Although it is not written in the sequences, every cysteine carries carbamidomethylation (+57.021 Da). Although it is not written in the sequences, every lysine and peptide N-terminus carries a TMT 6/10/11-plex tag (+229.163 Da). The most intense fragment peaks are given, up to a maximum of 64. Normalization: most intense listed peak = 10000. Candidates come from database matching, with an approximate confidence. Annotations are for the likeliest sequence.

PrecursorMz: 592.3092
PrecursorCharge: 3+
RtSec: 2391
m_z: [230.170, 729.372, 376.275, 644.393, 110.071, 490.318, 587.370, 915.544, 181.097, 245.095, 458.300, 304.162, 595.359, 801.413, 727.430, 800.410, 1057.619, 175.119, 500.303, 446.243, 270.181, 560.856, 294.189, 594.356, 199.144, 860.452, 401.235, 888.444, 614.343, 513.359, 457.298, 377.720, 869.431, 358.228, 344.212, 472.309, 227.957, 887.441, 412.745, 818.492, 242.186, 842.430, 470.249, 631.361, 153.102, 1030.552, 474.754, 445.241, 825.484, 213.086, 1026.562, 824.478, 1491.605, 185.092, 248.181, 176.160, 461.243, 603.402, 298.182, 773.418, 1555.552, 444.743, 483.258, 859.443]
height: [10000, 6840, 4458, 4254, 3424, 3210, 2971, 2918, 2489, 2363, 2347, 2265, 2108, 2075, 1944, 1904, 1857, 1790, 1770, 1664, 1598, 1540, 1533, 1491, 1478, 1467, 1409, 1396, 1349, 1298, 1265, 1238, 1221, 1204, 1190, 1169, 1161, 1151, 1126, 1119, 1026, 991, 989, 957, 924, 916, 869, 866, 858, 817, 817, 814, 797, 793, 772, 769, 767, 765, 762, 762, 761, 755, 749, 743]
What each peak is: 230.170 (cleaved tag); 729.372 (b5); 376.275 (y1); 644.393 (y4); 490.318 (y2); 587.370 (y3); 727.430 (y5-CH4SO); 800.410 (b6); 500.303 (b3); 294.189 (y3 2+); 401.235 (b2); 614.343 (b4); 869.431 (b7-H2O); 344.212 (b1); 472.309 (a3); 887.441 (b7); 412.745 (y6-CH4SO 2+); 825.484 (y6-CH4SO isotope); 824.478 (y6-CH4SO); 444.743 (y6 2+); 859.443 (a7)
Assignment: NGVNDASPM(+15.99)GPNK 99%
Theoretical neutral mass: 1773.9085 Da
Intensity explained: 46%
Bonds covered: 11 of 12
Source protein: Myosin heavy chain 95F (jar, Q01989)
Species: Drosophila melanogaster
Observed mass: 1773.906 Da
Residues whose order the peaks leave open: P8-M9

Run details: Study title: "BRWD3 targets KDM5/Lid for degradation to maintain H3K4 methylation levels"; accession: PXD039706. Material from Drosophila melanogaster was analysed. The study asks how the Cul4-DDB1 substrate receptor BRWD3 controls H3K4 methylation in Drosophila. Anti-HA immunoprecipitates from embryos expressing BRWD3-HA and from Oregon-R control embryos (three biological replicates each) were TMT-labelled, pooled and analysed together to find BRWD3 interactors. Enzyme used for proteolysis: trypsin. Acquired on Orbitrap Fusion with HCD.